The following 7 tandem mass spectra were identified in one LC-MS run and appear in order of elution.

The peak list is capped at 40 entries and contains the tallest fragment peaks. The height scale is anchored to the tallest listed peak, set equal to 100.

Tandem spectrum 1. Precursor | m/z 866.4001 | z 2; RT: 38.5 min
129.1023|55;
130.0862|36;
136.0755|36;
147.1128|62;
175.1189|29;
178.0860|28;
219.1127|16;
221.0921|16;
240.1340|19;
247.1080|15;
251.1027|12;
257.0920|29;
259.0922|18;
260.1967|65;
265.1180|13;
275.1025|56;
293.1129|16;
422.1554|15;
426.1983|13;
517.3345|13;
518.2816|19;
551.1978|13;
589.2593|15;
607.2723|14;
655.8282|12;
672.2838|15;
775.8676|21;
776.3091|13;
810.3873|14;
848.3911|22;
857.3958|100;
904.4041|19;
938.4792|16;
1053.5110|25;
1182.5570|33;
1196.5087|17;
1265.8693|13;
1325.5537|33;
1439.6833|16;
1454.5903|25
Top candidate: [Acetyl]-YSEKEDKYEEEIK (0.99)
Monoisotopic mass: 1730.7887 Da; From protein: Tropomyosin alpha-4 chain (TPM4, P67936); Location: 178-190; Protein's organism: Homo sapiens
Marked peaks: 147.11 is y1 | 260.20 is y2 | 518.28 is y4 | 810.39 is y6 | 938.48 is y7 | 1053.51 is y8 | 1182.56 is y9 | 655.83 is y10^2 | 1439.68 is y11 | 293.11 is b2 | 422.16 is b3 | 672.28 is b10^2 | 129.10 is y1-H2O | 130.09 is y1-NH3 | 275.10 is b2-H2O | 776.31 is b6-H2O | 904.40 is b7-H2O | 1196.51 is b9-H2O | 1325.55 is b10-H2O | 1454.59 is b11-H2O | 178.09 is a1 | 265.12 is a2 | 857.40 is parent-H2O^2 | 259.09 is int(EE) | 551.20 is int(YEEE) | 136.08 is immonium Y

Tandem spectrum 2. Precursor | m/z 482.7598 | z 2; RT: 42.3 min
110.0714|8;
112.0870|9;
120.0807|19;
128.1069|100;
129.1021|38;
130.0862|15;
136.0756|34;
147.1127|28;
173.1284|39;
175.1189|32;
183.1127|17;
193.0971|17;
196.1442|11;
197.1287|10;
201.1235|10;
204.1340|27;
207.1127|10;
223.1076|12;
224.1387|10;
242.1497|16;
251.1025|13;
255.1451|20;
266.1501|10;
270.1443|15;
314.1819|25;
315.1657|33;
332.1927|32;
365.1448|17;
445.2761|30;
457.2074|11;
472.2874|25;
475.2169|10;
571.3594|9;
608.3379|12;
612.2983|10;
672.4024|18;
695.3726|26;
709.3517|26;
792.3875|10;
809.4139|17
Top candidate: [Acetyl]-LNSYIQGK (0.99)
Monoisotopic mass: 963.5025 Da; From protein: Heme-binding protein 2 (HEBP2, Q9Y5Z4); Location: 69-76; Protein's organism: Homo sapiens
Marked peaks: 147.11 is y1 | 204.13 is y2 | 332.19 is y3 | 445.28 is y4 | 608.34 is y5 | 695.37 is y6 | 809.41 is y7 | 270.14 is b2 | 129.10 is y1-H2O | 130.09 is y1-NH3 | 314.18 is y3-H2O | 315.17 is y3-NH3 | 792.39 is y7-NH3 | 128.11 is a1 | 242.15 is a2 | 223.11 is int(SY-CO) | 251.10 is int(SY) | 365.14 is int(NSY) | 136.08 is immonium Y

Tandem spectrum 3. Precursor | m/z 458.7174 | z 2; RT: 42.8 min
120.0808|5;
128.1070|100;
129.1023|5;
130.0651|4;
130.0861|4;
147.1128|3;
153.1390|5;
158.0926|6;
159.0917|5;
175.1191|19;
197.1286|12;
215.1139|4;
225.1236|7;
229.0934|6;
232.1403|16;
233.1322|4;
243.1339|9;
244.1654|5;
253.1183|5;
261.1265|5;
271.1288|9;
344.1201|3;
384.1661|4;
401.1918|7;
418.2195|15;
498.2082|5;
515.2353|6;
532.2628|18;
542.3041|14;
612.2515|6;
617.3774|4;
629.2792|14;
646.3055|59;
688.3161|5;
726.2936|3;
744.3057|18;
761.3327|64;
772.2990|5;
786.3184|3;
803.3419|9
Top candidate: [Acetyl]-LDNNWGR (0.99)
Monoisotopic mass: 915.4199 Da; From protein: Galectin-3 (LGALS3, P17931); Location: 177-183; Protein's organism: Homo sapiens
Marked peaks: 175.12 is y1 | 232.14 is y2 | 418.22 is y3 | 532.26 is y4 | 646.31 is y5 | 761.33 is y6 | 271.13 is b2 | 158.09 is y1-NH3 | 215.11 is y2-NH3 | 401.19 is y3-NH3 | 515.24 is y4-NH3 | 629.28 is y5-NH3 | 744.31 is y6-NH3 | 253.12 is b2-H2O | 128.11 is a1 | 243.13 is a2 | 229.09 is int(NN) | 344.12 is int(DNN) | 159.09 is immonium W

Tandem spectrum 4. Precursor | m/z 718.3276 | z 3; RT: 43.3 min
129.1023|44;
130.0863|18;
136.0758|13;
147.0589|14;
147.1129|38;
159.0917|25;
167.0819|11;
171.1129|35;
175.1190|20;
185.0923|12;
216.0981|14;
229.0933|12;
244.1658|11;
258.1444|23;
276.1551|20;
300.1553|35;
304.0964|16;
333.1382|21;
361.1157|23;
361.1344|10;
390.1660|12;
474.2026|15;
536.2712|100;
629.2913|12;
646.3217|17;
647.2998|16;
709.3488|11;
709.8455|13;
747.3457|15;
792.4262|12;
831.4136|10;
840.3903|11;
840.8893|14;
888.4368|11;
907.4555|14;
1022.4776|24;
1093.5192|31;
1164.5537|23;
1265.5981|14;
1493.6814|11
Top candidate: [Carbamyl]-LGEMWNNTAADDKQPYEK (0.99)
Monoisotopic mass: 2151.9531 Da; From protein: High mobility group protein B1 (HMGB1, P09429); Location: 129-146; Protein's organism: Homo sapiens
Marked peaks: 147.11 is y1 | 276.16 is y2 | 536.27 is y4 | 792.43 is y6 | 907.46 is y7 | 1022.48 is y8 | 1093.52 is y9 | 1164.55 is y10 | 1265.60 is y11 | 1493.68 is y13 | 747.35 is y13^2 | 840.39 is y14^2 | 474.20 is b4 | 130.09 is y1-NH3 | 258.14 is y2-H2O | 646.32 is y5-H2O | 647.30 is y5-NH3 | 129.10 is a1 | 216.10 is int(NT) | 229.09 is int(NN) | 390.17 is int(PYE) | 136.08 is immonium Y | 159.09 is immonium W | 840.89 is y14^2 isotope

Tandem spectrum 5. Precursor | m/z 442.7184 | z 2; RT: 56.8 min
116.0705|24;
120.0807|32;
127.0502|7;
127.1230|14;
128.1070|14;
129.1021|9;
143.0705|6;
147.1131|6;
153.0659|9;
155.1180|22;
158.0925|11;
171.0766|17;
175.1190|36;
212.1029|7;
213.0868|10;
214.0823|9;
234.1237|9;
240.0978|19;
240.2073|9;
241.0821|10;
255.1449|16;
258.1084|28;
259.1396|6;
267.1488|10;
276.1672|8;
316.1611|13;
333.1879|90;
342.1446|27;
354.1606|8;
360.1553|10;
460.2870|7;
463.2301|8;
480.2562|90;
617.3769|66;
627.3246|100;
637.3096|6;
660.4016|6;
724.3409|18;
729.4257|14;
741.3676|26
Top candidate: [Acetyl]-TNFFGTR (0.99)
Monoisotopic mass: 883.4188 Da; From protein: Carbonyl reductase [NADPH] 1 (CBR1, P16152); Location: 113-119; Protein's organism: Homo sapiens
Marked peaks: 175.12 is y1 | 276.17 is y2 | 333.19 is y3 | 480.26 is y4 | 627.32 is y5 | 741.37 is y6 | 258.11 is b2 | 158.09 is y1-NH3 | 259.14 is y2-NH3 | 316.16 is y3-NH3 | 463.23 is y4-NH3 | 724.34 is y6-NH3 | 240.10 is b2-H2O | 241.08 is b2-NH3 | 116.07 is a1 | 120.08 is immonium F

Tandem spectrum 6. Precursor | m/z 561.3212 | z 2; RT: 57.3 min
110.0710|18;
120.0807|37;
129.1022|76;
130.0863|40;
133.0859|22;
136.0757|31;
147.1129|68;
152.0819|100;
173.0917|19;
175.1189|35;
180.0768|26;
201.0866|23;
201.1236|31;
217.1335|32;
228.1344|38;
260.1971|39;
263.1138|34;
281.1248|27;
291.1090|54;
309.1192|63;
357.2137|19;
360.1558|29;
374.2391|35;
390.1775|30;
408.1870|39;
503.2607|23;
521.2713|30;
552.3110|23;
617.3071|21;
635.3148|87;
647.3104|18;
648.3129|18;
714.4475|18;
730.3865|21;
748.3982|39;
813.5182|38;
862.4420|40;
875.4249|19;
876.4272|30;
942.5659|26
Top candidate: [Acetyl]-HEVININLK (0.99)
Monoisotopic mass: 1120.6241 Da; From protein: Glutathione S-transferase omega-1 (GSTO1, P78417); Location: 49-57; Protein's organism: Homo sapiens
Marked peaks: 147.11 is y1 | 260.20 is y2 | 374.24 is y3 | 714.45 is y6 | 813.52 is y7 | 942.57 is y8 | 180.08 is b1 | 309.12 is b2 | 408.19 is b3 | 521.27 is b4 | 635.31 is b5 | 748.40 is b6 | 862.44 is b7 | 129.10 is y1-H2O | 130.09 is y1-NH3 | 357.21 is y3-NH3 | 291.11 is b2-H2O | 390.18 is b3-H2O | 503.26 is b4-H2O | 617.31 is b5-H2O | 730.39 is b6-H2O | 152.08 is a1 | 281.12 is a2 | 552.31 is parent-H2O^2 | 228.13 is int(IN) | 110.07 is immonium H

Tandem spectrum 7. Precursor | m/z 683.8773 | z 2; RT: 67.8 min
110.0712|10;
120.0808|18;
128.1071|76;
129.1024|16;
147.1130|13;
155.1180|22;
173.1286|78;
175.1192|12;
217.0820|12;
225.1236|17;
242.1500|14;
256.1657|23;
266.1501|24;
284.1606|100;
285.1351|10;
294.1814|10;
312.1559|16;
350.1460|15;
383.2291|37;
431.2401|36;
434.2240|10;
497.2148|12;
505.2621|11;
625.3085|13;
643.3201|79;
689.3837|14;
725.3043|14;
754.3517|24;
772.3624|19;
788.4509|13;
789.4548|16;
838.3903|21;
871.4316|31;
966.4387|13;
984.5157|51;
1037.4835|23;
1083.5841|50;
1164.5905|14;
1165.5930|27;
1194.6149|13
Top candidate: [Acetyl]-IQVLVEPDHFK (0.90)
Monoisotopic mass: 1365.7293 Da; From protein: Galectin-3 (LGALS3, P17931); Location: 200-210; Protein's organism: Homo sapiens
Marked peaks: 147.11 is y1 | 294.18 is y2 | 431.24 is y3 | 643.32 is y5 | 772.36 is y6 | 871.43 is y7 | 984.52 is y8 | 1083.58 is y9 | 284.16 is b2 | 383.23 is b3 | 129.10 is y1-H2O | 625.31 is y5-H2O | 754.35 is y6-H2O | 1194.61 is y10-NH3 | 266.15 is b2-H2O | 128.11 is a1 | 256.17 is a2 | 285.14 is int(HF) | 350.15 is int(PDH) | 497.21 is int(PDHF) | 110.07 is immonium H | 120.08 is immonium F

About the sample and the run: The sample originates from Homo sapiens. Experimental condition: clinical group: histologically normal; time: adult; material: testis; extract: SDS-PAGE gel protein fractionation; method: gel fractionation, LTQ Orbitrap Elite; fraction: 20. Enzyme: trypsin. Dissociation method: HCD.